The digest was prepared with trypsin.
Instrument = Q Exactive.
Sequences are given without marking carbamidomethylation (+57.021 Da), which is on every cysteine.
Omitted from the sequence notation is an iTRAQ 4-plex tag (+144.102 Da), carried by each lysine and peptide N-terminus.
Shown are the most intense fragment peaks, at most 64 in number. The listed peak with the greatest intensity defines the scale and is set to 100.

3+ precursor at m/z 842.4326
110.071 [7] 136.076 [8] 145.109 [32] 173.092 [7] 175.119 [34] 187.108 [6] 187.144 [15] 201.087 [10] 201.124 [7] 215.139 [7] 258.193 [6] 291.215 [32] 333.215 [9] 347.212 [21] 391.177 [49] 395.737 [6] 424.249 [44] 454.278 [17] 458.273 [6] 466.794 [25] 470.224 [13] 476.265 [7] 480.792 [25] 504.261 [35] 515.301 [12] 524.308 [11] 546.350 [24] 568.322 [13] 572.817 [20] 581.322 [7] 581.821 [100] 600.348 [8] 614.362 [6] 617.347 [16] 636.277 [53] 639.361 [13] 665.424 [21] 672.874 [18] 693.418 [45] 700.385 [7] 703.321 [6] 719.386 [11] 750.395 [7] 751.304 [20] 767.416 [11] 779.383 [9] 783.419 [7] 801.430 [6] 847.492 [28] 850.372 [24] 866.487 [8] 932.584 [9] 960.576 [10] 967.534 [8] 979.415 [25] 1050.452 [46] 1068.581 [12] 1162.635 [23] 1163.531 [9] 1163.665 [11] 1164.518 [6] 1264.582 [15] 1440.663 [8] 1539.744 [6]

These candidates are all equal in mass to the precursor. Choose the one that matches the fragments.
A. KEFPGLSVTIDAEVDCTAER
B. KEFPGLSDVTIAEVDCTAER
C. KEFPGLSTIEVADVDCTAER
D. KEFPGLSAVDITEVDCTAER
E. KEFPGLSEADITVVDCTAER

B fits best. The b and y ion matches total 15 for A, 19 for B, 13 for C, 14 for D and 13 for E.

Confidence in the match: almost certain
Marked peaks:
b8^2 581.821
y5 636.277
y9 1050.452
b3 693.418
b5^2 424.249
y1 175.119
whole tag 145.109
b5 847.492
b6^2 480.792
y8 979.415
b2 546.350
y7 850.372
b8 1162.635
b3^2 347.212
a3 665.424
b8-18^2 572.817
y6 751.304
b10-18^2 672.874
y11 1264.582
int. TI-28 187.144
int. PGLSD 470.224
b7-18^2 515.301
b7^2 524.308
int. AE 201.087
b6 960.576
y10 1163.531
a6 932.584
int. LS 201.124
int. TI 215.139
int. TA 173.092
b4^2 395.737